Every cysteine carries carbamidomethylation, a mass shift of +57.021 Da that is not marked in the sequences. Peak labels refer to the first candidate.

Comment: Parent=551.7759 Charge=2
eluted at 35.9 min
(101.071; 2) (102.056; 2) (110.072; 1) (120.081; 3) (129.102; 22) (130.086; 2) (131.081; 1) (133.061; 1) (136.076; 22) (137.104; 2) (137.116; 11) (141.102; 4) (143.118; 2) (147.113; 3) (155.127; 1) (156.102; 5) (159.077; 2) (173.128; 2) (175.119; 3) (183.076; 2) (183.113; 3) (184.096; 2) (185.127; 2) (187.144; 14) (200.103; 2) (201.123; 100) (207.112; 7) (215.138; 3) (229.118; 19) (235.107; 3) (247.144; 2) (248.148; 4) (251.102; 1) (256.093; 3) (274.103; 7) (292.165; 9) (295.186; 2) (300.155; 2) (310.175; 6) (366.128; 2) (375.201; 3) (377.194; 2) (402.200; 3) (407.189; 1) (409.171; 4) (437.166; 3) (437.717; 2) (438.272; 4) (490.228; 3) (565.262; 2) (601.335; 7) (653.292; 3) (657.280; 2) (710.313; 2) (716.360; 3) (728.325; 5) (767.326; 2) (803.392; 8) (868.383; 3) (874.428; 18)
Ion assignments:
ion	m/z
y(1)	147.113
y(2)	310.175
y(3)	438.272
y(4)	601.335
y(5)	716.360
y(6)	803.392
y(6)^2	402.200
y(7)	874.428
y(7)^2	437.717
b(2)	229.118
b(3)	300.155
y(1)-18	129.102
y(1)-17	130.086
y(2)-18	292.165
a(2)	201.123
int. AS-28	131.081
int. AS	159.077
int. IA	185.127
int. ASD-18	256.093
int. ASD	274.103
int. SDY	366.128
int. DYK	407.189
int. ASDY	437.166
imm. Y	136.076
Best hit: DIASDYKYK (leaning); or N(deam)IASDYKYK (doubtful)
The evidence is split between these peptides.
Measured neutral mass: 1101.537 Da

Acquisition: The biological material was derived from Homo sapiens. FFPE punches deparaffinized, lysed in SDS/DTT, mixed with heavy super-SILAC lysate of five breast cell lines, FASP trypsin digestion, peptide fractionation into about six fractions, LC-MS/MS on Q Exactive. Recorded for this sample: material: breast tumour tissue (FFPE) spiked with super-SILAC mix. Proteolytic enzyme: trypsin. Method used for fragmentation: HCD.